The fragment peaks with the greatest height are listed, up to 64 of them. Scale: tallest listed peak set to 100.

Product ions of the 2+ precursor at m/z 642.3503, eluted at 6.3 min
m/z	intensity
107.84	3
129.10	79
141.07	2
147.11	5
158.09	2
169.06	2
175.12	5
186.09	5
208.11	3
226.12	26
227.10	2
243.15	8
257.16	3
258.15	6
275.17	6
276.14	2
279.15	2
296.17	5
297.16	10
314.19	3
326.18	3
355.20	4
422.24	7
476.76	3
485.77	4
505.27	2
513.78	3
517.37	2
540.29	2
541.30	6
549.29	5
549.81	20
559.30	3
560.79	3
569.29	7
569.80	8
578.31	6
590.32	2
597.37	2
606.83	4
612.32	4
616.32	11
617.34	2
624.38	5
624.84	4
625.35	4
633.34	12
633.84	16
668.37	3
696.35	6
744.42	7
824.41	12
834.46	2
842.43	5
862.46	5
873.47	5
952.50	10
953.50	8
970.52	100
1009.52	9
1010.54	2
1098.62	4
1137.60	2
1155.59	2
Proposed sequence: ANKPEKGHFQK (very strong)
Modified residues: none
Molecular formula: C57H90N18O16
Precursor error: +6.1 ppm
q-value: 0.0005
Protein: Large ribosomal subunit protein uL3 (rplC, A0A8S0WWA4)
Protein's organism: Acididesulfobacillus acetoxydans
Order not fixed by the main ion series: none
Identified fragments: [(147.11, "y1"), (275.17, "y2"), (422.24, "y3"), (559.30, "y4"), (616.32, "y5"), (744.42, "y6"), (873.47, "y7"), (970.52, "y8"), (485.77, "y8 2+"), (1098.62, "y9"), (549.81, "y9 2+"), (606.83, "y10 2+"), (186.09, "b2"), (314.19, "b3"), (540.29, "b5"), (668.37, "b6"), (862.46, "b8"), (1009.52, "b9"), (505.27, "b9 2+"), (1137.60, "b10"), (569.29, "b10 2+"), (129.10, "y1-H2O"), (257.16, "y2-H2O"), (258.15, "y2-NH3"), (952.50, "y8-H2O"), (953.50, "y8-NH3"), (476.76, "y8-H2O 2+"), (541.30, "y9-NH3 2+"), (169.06, "b2-NH3"), (296.17, "b3-H2O"), (297.16, "b3-NH3"), (326.18, "b6-NH3 2+"), (560.79, "b10-NH3 2+"), (158.09, "a2"), (633.34, "precursor-H2O 2+"), (633.84, "precursor-NH3 2+"), (243.15, "NK internal"), (276.14, "FQ internal"), (355.20, "KPE internal"), (549.29, "PEKGH internal"), (696.35, "PEKGHF internal"), (569.80, "b10 2+ isotope")]

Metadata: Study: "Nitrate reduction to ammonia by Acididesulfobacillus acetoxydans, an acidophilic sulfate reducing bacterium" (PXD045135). The sample was prepared from Acididesulfobacillus acetoxydans. Sample conditions: strain: DSM 29876; material: cells; medium: anoxic basal medium with glycerol and yeast extract; time: mid-exponential phase; treatment: sulfate as electron acceptor (20 mM sulfate). Digestion: trypsin. The spectra come from Orbitrap Exploris 480, and fragmentation was by HCD.